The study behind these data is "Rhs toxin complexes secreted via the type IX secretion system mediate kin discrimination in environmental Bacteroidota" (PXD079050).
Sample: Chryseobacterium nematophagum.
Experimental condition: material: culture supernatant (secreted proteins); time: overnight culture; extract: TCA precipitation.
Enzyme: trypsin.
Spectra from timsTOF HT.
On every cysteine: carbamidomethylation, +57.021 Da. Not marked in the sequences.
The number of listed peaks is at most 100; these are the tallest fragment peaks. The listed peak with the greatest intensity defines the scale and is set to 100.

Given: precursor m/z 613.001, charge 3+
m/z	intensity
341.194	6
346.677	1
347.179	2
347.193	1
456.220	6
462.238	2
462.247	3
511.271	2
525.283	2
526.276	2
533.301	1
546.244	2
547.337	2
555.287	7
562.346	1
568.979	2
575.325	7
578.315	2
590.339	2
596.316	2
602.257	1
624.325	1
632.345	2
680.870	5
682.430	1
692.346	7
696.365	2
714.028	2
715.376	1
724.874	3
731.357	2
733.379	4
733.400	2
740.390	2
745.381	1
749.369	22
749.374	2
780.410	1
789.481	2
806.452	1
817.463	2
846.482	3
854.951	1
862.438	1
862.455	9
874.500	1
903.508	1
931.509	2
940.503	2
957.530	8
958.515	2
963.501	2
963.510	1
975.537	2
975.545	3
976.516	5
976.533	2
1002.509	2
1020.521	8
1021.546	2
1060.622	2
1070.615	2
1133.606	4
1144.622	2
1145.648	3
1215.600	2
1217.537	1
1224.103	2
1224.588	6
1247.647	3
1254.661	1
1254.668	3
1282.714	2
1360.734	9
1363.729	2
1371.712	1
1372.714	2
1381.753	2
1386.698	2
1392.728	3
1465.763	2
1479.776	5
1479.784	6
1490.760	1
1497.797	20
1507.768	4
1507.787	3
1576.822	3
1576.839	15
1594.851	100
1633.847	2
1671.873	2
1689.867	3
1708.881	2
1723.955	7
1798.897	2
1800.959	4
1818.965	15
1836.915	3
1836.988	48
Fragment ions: 341.194 is y_3 +HGK; 456.220 is y_4 +D; 555.287 is y_5 +V; 692.346 is y_6 +H; 346.677 is y_6++; 749.369 is y_7 +G; 862.455 is y_8 +I; 963.501 is y_9 +T; 1020.521 is y_10 +G; 1133.606 is y_11 +I; 1247.647 is y_12 +N; 624.325 is y_12++; 1360.734 is y_13 +L; 680.870 is y_13++; 1497.797 is y_14 +H; 1594.851 is y_15 +P; 590.339 is b_5; 817.463 is b_7 +NI; 874.500 is b_8 +G; 975.537 is b_9 +T; 1145.648 is b_11 +IG; 1282.714 is b_12 +H; 1381.753 is b_13 +V; 1633.847 is b_15 +DH; 731.357 is y_7-H2O; 1002.509 is y_10-H2O; 1479.784 is y_14-H2O; 1576.839 is y_15-H2O; 957.530 is b_9-H2O; 958.515 is b_9-NH3; 1070.615 is b_10-H2O; 1479.776 is b_14-NH3; 740.390 is b_14-NH3++; 562.346 is a_5; 1836.988 is p; 462.247 is internal PHLN
Possible identities:
1. NKPHLNIGTIGHVDHGK: secure, 99%
Elemental formula: C80H129N27O23 | Share of listed intensity explained: 67% | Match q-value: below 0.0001 | Taxon: Chryseobacterium nematophagum | Order not shown by the fragments: N1-K2, G16-K17